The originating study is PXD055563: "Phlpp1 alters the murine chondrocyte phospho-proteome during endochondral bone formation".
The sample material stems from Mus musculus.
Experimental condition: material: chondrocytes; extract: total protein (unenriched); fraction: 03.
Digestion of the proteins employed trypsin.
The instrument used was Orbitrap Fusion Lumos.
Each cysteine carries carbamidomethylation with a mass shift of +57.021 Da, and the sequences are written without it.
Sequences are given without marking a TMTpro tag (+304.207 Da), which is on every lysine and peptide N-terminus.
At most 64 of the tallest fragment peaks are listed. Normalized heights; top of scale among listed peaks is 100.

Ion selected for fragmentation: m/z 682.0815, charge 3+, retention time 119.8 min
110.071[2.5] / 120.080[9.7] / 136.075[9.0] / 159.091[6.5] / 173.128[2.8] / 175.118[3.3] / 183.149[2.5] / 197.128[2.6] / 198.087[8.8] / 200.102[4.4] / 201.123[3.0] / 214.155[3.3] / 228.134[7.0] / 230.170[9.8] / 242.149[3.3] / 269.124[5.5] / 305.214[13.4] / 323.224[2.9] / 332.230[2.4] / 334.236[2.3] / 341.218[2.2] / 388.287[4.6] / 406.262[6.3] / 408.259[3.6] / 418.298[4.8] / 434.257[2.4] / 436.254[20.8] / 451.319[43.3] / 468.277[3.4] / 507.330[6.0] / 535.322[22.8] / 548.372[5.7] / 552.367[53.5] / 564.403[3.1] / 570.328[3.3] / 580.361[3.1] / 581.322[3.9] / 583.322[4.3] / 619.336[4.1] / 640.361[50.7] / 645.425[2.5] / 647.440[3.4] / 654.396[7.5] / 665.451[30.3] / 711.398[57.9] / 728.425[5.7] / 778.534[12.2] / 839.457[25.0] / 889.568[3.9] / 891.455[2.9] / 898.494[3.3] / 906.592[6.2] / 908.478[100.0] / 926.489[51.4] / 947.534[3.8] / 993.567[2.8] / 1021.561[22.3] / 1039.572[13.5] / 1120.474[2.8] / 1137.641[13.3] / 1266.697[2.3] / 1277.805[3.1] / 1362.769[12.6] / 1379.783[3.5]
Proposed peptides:
1. TYAAQSLVQLLTK [almost certain, 99%]
Modifications: only the fixed ones | Cleavages seen: 11 of 12 | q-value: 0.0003 | Protein: Condensin-2 complex subunit D3 (Ncapd3, Q6ZQK0) | Neutral mass: 2043.223 Da
Annotated peaks: 136.075 (Y immonium); 173.128 (int. SL-CO); 200.102 (int. AQ); 201.123 (int. SL); 214.155 (int. QL-CO); 228.134 (int. VQ); 242.149 (int. QL); 305.214 (intact tag); 341.218 (int. LVQ); 406.262 (b1); 451.319 (y1); 552.367 (y2); 640.361 (b3); 647.440 (y3-H2O); 665.451 (y3); 711.398 (b4); 778.534 (y4); 839.457 (b5); 889.568 (y5-NH3); 898.494 (a6); 906.592 (y5); 908.478 (b6-H2O); 926.489 (b6); 1021.561 (b7-H2O); 1039.572 (b7); 1266.697 (b9); 1379.783 (b10)